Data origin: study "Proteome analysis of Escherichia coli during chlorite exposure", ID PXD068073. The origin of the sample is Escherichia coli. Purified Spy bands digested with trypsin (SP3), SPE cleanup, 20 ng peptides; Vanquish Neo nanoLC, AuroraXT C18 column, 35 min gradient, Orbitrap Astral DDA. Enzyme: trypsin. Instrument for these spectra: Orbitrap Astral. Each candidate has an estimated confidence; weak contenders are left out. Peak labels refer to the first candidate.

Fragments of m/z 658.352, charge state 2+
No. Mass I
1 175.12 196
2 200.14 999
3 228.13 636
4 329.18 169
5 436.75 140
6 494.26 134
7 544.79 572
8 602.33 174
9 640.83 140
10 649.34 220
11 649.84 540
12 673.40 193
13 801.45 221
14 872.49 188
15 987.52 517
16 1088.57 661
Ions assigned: 175.12 y1; 200.14 a2; 228.13 b2; 329.18 b3; 494.26 y10++; 544.79 y11++; 649.34 prec-H2O++; 649.84 prec-NH3++; 987.52 y10; 1088.57 y11
Proposed sequence: NLTGKEADAALGR, probability 0.85
Calculated mass: 1314.6892 Da
Bonds covered: 3 of 12
From protein: Serine hydroxymethyltransferase (glyA, Q8XA55)
Location: 327-339
Taxon: Escherichia coli
Measured neutral mass: 1314.689 Da
Order not shown by the fragments: N1-L2, G4-G12